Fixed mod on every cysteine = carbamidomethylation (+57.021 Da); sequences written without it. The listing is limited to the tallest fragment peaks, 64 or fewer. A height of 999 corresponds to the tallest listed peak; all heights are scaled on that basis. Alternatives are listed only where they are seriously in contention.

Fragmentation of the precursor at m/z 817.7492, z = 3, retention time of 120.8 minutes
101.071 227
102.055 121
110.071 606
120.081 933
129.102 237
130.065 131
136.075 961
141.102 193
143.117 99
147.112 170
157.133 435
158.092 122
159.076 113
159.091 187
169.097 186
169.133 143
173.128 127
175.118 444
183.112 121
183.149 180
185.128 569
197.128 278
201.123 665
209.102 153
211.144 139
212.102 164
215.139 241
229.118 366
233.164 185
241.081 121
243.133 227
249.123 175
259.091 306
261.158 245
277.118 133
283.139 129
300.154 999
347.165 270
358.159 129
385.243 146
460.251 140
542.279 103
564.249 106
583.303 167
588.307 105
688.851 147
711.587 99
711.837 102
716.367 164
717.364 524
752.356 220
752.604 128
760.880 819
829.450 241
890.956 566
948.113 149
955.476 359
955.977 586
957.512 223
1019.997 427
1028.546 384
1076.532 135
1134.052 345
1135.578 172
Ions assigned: 300.154 (b3), 120.081 (Imm-F), 760.880 (y14²⁺), 201.123 (int(IS)), 110.071 (Imm-H), 955.977 (y17²⁺+i), 185.128 (b2), 890.956 (y16²⁺), 717.364 (y13²⁺), 175.118 (y1), 157.133 (a2), 1019.997 (y18²⁺), 1028.546 (y9), 229.118 (int(DL)), 955.476 (y17²⁺), 1134.052 (y20²⁺), 259.091 (int(EE)), 347.165 (y3), 261.158 (int(FI)), 215.139 (int(LE-CO)), 829.450 (y7), 243.133 (int(LE)), 101.071 (Imm-Q), 957.512 (y8), 233.164 (int(FI-CO)), 249.123 (int(EF-CO)), 583.303 (y10²⁺), 212.102 (int(PN)), 716.367 (y6), 209.102 (int(HA)), 688.851 (y12²⁺), 460.251 (y4), 1076.532 (y19²⁺), 277.118 (int(EF)), 358.159 (int(DLE)), 173.128 (int(IS-CO)), 158.092 (y1-NH3), 241.081 (int(EE-H2O)), 183.112 (int(IS-H2O)), 102.055 (Imm-E), 588.307 (y5), 542.279 (b5)
Candidate peptides: {"LADLEEFISGPNHAQIQQIGDR": "confident, 99%"}
PTMs: none; Formula: C106H167N31O36; Mass error: +2.8 ppm; Share of listed intensity explained: 76%; Bond coverage: 17 of 21; From protein: Clathrin heavy chain (bma-chc-1, A0A0H5SLM6); Location: 1185-1206; Organism: Brugia malayi; Residues whose order the peaks leave open: L1-A2, F7-I8, P11-N12, G20-D21

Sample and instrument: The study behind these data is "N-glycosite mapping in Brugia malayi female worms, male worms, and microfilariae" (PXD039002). Taxon: Brugia malayi. Proteolysis was carried out with trypsin. Instrument and fragmentation method: Q Exactive, HCD.